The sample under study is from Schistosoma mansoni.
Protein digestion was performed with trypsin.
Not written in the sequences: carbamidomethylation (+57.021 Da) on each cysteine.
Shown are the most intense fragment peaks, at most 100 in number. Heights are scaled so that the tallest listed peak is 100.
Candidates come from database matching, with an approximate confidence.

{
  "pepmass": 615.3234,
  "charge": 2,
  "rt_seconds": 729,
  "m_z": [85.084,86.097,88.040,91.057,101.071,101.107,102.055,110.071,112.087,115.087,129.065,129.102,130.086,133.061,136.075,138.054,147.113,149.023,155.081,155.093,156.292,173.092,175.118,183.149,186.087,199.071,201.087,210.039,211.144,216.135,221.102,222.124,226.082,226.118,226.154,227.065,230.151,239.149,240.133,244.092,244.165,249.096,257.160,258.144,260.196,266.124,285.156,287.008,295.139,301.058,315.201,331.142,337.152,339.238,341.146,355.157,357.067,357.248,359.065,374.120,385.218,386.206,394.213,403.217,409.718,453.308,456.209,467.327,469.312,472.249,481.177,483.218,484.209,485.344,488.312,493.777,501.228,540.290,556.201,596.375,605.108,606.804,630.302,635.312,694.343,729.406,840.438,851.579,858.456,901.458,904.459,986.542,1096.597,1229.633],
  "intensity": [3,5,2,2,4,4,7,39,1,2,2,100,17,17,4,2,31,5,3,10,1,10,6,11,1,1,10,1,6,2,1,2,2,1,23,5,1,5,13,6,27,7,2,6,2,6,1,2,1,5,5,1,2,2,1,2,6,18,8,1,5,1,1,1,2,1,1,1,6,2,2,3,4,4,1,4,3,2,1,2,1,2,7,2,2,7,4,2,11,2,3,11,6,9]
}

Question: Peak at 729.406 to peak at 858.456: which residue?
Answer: gap=129.050; residue=glutamate (E); residue mass=129.043

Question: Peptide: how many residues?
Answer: Residue count: 10.

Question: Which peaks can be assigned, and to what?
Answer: y1-H2O 129.10; y1 147.11; y3 357.25; y1-NH3 130.09; y7 858.46; y8 986.54; precursor 1229.63; E immonium 102.06; y6 729.41; b2 244.09; y9-H2O 1096.60; L/I immonium 86.10; b2-NH3 227.07; y7-H2O 840.44; y4 485.34; Q immonium 101.07; y8++ 493.78; K immonium 101.11; b4-NH3 484.21; b4-H2O 483.22; b4 501.23; y2 260.20; y5-H2O 596.38; y3-H2O 339.24; precursor-NH3++ 606.80; b3-NH3 355.16; b2-H2O 226.08; a1 88.04; int. EDE 374.12

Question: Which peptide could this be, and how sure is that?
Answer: DQKEDEKPIK
Posterior probability: 99%